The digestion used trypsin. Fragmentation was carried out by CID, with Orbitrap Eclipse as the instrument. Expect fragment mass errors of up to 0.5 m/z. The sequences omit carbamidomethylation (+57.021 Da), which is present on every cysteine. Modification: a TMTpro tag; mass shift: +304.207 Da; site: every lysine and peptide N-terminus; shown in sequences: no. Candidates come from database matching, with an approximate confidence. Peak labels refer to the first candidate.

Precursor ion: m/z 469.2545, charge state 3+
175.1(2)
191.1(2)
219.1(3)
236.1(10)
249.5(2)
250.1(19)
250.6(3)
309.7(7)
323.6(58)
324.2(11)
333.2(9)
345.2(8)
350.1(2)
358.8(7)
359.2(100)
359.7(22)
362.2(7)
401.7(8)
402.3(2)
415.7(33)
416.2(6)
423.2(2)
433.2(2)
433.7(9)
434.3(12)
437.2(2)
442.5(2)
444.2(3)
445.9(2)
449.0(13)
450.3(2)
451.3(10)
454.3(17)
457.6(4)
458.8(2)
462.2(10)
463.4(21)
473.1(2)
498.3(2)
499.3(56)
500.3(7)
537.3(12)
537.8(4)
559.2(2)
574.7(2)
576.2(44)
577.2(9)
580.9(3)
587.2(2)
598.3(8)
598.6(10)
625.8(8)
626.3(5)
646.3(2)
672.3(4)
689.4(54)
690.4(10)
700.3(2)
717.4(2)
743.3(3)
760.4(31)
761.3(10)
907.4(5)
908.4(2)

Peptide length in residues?
It has 10 residues.

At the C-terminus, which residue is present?
That is arginine (R).

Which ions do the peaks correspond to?
175.1 (y1 +R) | 333.2 (y3 +SA) | 462.2 (y4 +E) | 576.2 (y5 +N) | 689.4 (y6 +L) | 345.2 (y6²⁺) | 760.4 (y7 +A) | 907.4 (y8 +F) | 454.3 (y8²⁺) | 362.2 (b1 +G) | 499.3 (b2 +H) | 250.1 (b2²⁺) | 646.3 (b3 +F) | 323.6 (b3²⁺) | 717.4 (b4 +A) | 359.2 (b4²⁺) | 415.7 (b5²⁺ +L) | 537.3 (b7²⁺ +NE) | 580.9 (b8²⁺ +S) | 444.2 (y4-H2O) | 559.2 (y5-NH3) | 672.3 (y6-NH3) | 463.4 (parent-H2O³⁺) | 500.3 (b2 isotope) | 577.2 (y5 isotope) | 690.4 (y6 isotope) | 761.3 (y7 isotope) | 908.4 (y8 isotope)

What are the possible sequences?
GHFALNESAR 0.99